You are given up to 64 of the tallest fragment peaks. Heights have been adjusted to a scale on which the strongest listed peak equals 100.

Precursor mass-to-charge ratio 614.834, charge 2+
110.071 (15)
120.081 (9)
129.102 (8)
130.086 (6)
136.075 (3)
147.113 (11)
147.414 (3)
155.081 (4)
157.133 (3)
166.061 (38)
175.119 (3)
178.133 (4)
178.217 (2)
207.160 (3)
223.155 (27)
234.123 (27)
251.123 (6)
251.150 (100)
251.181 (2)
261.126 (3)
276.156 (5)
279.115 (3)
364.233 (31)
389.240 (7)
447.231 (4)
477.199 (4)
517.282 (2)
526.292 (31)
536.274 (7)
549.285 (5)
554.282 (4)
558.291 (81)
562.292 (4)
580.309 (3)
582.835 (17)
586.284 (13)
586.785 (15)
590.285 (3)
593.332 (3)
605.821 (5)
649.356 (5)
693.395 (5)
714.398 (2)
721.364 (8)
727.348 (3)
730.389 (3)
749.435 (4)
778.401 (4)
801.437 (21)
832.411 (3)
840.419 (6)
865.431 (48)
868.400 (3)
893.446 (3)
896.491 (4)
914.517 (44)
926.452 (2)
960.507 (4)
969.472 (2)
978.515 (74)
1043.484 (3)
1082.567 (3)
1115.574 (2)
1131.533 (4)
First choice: IHLSELM[Oxidation]LEK, firm, 99%
Elemental formula: C54H93N13O17S | Calculated monoisotopic mass: 1227.6533 Da | Matched intensity: 74% | Bonds covered: 9 of 9 | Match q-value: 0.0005 | Observed mass: 1227.653 Da
Labelled peaks: immonium H 110.071, y1-H2O+ 129.102, y1-NH3+ 130.086, y1+ 147.113, a2+ 223.155, b2+ 251.150, int(LM[Oxidation]) 261.126, y2+ 276.156, b3+ 364.233, y3+ 389.240, int(SELM[Oxidation]) 477.199, y9-CH4SO++ 526.292, y4+ 536.274, y9-H2O++ 549.285, y9++ 558.291, b5-H2O+ 562.292, b5+ 580.309, precursor-CH4SO++ 582.835, y5+ 649.356, b6+ 693.395, y6-CH4SO+ 714.398, y6+ 778.401, y7-CH4SO+ 801.437, b7+ 840.419, y7+ 865.431, y8-CH4SO+ 914.517, y8-H2O+ 960.507, y8+ 978.515, y9+ 1115.574

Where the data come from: The instrument was Orbitrap Fusion ETD, and the fragmentation method was HCD. Material: synthetic peptides.